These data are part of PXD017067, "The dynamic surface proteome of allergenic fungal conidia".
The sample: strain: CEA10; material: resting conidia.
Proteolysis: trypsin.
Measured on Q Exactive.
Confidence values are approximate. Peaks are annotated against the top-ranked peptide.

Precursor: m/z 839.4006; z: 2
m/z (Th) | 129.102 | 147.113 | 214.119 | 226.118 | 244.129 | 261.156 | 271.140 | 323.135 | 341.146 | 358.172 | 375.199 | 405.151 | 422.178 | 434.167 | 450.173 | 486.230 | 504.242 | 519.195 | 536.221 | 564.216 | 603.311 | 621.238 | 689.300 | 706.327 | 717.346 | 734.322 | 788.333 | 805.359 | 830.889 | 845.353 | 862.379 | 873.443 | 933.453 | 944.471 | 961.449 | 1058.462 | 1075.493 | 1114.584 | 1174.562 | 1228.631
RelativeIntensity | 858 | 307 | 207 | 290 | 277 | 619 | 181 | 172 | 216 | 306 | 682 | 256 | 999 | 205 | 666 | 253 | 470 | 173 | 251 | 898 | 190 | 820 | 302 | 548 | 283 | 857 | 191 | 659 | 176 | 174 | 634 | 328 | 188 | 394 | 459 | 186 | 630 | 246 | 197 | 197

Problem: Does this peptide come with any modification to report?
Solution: Yes. Modification(s): cyclisation to pyroglutamate on the N-terminus.

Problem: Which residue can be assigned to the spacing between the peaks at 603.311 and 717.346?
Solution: gap=114.035; residue=asparagine (N); residue mass=114.043

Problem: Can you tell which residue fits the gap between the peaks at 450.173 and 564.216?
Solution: The step is 114.043; asparagine (N) has residue mass 114.043 and matches it.

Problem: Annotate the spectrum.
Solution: 147.113 (y1 +K) | 261.156 (y2 +N) | 375.199 (y3 +N) | 504.242 (y4 +E) | 603.311 (y5 +V) | 717.346 (y6 +N) | 873.443 (y8 +GV) | 1114.584 (y11 +GLA) | 1228.631 (y12 +N) | 450.173 (b4) | 564.216 (b5 +N) | 621.238 (b6 +G) | 734.322 (b7 +L) | 805.359 (b8 +A) | 862.379 (b9 +G) | 961.449 (b10 +V) | 1075.493 (b11 +N) | 1174.562 (b12 +V) | 129.102 (y1-H2O) | 244.129 (y2-NH3) | 358.172 (y3-NH3) | 486.230 (y4-H2O) | 788.333 (b8-NH3) | 845.353 (b9-NH3) | 1058.462 (b11-NH3) | 422.178 (a4) | 536.221 (a5) | 706.327 (a7) | 933.453 (a10) | 830.889 (precursor-NH3++) | 214.119 (int(VN)) | 271.140 (int(GVN))

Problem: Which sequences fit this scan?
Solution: [Gln->pyro-Glu]-QSNHNGLAGVNVENNK (prob. 0.99)

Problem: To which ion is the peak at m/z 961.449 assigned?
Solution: m/z 961.449 = b10; the first 10 residues (QSNHNGLAGV), charge 1+.

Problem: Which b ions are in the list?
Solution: b4, b5, b6, b7, b8, b9, b10, b11 and b12.